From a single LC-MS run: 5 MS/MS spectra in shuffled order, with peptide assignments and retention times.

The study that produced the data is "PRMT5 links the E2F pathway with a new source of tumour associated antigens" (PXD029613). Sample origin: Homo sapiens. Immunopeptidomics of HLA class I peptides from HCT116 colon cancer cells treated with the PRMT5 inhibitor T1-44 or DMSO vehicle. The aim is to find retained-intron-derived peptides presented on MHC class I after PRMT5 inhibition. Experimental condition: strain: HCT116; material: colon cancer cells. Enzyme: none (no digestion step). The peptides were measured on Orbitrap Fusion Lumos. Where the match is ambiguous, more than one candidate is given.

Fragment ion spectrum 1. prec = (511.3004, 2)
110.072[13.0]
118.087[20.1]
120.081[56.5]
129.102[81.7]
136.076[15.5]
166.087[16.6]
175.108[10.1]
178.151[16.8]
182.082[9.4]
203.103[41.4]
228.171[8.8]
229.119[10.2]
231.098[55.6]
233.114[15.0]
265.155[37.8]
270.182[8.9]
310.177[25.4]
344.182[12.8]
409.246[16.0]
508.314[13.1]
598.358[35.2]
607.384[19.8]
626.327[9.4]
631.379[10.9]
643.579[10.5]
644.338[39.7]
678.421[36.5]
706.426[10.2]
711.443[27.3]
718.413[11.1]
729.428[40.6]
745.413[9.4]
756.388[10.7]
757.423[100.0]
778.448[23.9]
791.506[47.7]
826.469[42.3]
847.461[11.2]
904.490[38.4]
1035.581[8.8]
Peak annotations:
ion	m/z
y1	182.082
y2	310.177
y3	409.246
y4	508.314
y5	607.384
y6	678.421
y7	791.506
b2	231.098
b3	344.182
a2	203.103
internal AVV	270.182
immonium Y	136.076
Possible sequences:
1. TEIAVVVKY: 0.99
Recorded at 57.7 min

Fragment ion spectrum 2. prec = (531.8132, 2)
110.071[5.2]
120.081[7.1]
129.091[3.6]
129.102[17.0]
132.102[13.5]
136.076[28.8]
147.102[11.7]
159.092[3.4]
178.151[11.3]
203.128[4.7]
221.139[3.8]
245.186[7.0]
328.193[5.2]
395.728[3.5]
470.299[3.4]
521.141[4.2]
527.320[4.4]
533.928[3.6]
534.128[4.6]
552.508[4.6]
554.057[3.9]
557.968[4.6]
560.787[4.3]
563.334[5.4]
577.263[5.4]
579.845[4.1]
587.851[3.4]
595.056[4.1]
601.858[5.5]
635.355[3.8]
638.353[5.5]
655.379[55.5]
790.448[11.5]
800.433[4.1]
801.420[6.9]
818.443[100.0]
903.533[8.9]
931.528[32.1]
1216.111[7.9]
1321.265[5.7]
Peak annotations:
ion	m/z
y1	132.102
y2	245.186
b4	470.299
b5	527.320
b6	655.379
b6^2	328.193
b7	818.443
b8	931.528
b6-NH3	638.353
b7-H2O	800.433
b7-NH3	801.420
a7	790.448
a8	903.533
immonium Y	136.076
Possible sequences:
1. KLDIGQYLL: 0.99
Recorded at 77.0 min

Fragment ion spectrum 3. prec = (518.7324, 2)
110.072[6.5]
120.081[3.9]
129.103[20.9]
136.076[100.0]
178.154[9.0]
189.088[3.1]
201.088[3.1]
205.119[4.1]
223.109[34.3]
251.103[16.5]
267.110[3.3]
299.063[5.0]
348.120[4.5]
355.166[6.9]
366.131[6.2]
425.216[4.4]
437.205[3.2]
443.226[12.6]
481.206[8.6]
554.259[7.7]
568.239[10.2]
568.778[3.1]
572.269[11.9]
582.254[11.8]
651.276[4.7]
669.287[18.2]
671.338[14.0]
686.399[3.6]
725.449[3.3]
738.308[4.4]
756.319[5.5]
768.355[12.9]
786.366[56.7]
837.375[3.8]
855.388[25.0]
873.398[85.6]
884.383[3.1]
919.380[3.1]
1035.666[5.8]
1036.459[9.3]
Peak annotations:
ion	m/z
y2	205.119
y4	443.226
y5	572.269
y6	671.338
y7	786.366
y8	873.398
y8^2	437.205
b2	251.103
b3	366.131
b8	919.380
y4-H2O	425.216
y5-H2O	554.259
y7-H2O	768.355
y8-H2O	855.388
b3-H2O	348.120
a2	223.109
p	1036.459
internal TS	189.088
internal EH	267.110
internal DVEH	481.206
immonium H	110.072
immonium Y	136.076
Possible sequences:
1. YSDVEHTSV: 0.99
Recorded at 36.6 min

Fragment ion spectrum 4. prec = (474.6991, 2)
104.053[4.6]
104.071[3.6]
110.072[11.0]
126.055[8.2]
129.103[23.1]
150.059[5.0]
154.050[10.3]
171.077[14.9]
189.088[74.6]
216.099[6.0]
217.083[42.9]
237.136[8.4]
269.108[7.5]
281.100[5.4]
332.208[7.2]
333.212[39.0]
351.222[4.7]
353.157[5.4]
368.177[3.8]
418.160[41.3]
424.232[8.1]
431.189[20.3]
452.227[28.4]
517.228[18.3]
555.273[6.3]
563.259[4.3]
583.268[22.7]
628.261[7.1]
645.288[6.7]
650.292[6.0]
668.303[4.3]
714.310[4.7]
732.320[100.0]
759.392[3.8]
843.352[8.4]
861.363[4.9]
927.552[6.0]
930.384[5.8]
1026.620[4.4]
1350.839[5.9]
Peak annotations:
ion	m/z
y1	150.059
y2	281.100
y3	418.160
y4	517.228
y5	645.288
y6	732.320
y7	861.363
y7^2	431.189
b2	217.083
b6	668.303
y5-NH3	628.261
y6-H2O	714.310
y7-H2O	843.352
b6-H2O	650.292
a2	189.088
internal SQ	216.099
internal VH	237.136
internal HM	269.108
internal VHM	368.177
internal SQVH	452.227
immonium M	104.053
immonium H	110.072
Possible sequences:
1. SESQVHMM: 0.99
Recorded at 36.7 min

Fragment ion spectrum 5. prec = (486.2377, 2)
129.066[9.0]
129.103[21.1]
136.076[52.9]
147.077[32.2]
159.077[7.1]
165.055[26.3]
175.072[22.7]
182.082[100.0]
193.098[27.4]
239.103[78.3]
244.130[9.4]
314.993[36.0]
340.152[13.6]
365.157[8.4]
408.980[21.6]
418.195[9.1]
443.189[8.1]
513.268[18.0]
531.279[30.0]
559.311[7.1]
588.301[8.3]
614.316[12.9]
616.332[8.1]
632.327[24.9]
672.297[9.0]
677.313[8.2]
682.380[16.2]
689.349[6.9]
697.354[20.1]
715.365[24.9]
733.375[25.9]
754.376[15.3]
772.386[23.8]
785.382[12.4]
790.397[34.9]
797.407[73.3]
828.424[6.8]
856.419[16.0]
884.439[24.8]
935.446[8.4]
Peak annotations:
ion	m/z
y1	182.082
y2	239.103
y3	340.152
y6	682.380
y7	797.407
y8	884.439
b2	175.072
b4	418.195
b5	531.279
b6	632.327
b7	733.375
b8	790.397
b5-H2O	513.268
b6-H2O	614.316
b7-H2O	715.365
b8-H2O	772.386
a2	147.077
internal TG	159.077
internal DK	244.130
immonium Y	136.076
Possible sequences:
1. SSDKITTGY: 0.99
Recorded at 35.7 min